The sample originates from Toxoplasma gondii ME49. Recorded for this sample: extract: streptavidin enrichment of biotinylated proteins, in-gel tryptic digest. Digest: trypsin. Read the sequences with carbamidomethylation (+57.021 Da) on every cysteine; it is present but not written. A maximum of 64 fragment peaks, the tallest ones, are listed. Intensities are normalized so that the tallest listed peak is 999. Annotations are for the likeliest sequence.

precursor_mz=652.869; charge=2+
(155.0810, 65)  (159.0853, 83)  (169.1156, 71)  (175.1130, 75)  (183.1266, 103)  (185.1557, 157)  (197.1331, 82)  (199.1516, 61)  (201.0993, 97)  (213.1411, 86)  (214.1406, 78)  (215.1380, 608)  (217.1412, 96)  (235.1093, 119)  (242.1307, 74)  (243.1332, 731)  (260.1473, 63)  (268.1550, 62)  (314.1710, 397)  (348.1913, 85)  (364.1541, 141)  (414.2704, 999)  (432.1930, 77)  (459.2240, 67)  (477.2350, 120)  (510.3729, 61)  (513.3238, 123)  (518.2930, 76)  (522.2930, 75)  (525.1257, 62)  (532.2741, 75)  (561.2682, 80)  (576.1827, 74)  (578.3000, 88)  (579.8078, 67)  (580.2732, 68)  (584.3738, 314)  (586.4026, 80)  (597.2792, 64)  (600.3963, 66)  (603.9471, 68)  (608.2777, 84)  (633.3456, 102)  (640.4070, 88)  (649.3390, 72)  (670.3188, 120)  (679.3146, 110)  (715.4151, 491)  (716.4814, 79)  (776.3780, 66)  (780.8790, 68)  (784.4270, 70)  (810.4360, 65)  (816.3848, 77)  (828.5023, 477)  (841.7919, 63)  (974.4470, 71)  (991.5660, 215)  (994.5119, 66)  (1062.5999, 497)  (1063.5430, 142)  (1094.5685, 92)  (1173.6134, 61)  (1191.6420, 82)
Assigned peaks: y4 414.2704, b2 243.1332, a2 215.1380, y10 1062.5999, y7 715.4151, y8 828.5023, b3 314.1710, y6 584.3738, y9 991.5660, b4 477.2350, int(AY) 235.1093, int(AYL) 348.1913, y11 1191.6420, b4-H2O 459.2240, int(PG) 155.0810
Assignment: IEAYLMAVPGLK
P(correct): 99%
Formula: C61H101N13O16S | Theoretical neutral mass: 1303.7210 Da | Intensity explained: 57% | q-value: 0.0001 | Protein match: Pyruvate dehydrogenase complex subunit PD-HE1Beta (PDHE1B, S8EYR0) | Location: 270-281 | Protein's organism: Toxoplasma gondii